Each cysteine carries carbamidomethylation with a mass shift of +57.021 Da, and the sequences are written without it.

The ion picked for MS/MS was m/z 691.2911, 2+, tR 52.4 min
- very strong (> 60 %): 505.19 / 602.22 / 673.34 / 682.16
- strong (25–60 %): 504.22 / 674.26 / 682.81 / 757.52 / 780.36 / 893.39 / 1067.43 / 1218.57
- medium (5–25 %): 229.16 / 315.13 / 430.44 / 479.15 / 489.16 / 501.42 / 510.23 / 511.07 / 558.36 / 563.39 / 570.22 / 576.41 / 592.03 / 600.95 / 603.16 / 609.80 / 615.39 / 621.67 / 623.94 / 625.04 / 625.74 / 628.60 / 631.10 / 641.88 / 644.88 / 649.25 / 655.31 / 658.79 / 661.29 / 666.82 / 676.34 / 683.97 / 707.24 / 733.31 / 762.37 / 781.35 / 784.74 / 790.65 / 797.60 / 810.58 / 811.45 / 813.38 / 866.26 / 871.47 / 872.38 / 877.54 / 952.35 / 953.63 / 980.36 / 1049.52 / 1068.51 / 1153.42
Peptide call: ASGVSSCMGDSGGPL (prob. 0.99)
Chemical formula: C53H88N16O23S2 | Theoretical neutral mass: 1380.5650 Da | Mass error: +1.9 ppm | Intensity explained: 31% | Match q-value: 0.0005 | Residues whose order the peaks leave open: A1-V4, G9-D10, S11-G13, P14-L15
Ions assigned:
- 229.16: y2
- 602.22: y7
- 733.31: y8
- 893.39: y9
- 980.36: y10
- 1067.43: y11
- 315.13: b4
- 489.16: b6
- 649.25: b7
- 780.36: b8
- 952.35: b10
- 1153.42: b13
- 762.37: b8-H2O
- 682.16: parent-H2O++
- 603.16: y7 isotope
- 781.35: b8 isotope
- 1068.51: y11 isotope

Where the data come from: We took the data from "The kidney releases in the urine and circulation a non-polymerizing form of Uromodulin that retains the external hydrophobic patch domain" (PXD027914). organism=Homo sapiens. Proteins were subjected to digestion with chymotrypsin. MS2 fragmentation method: CID. Low-resolution MS/MS; allow 0.5 m/z on fragment masses.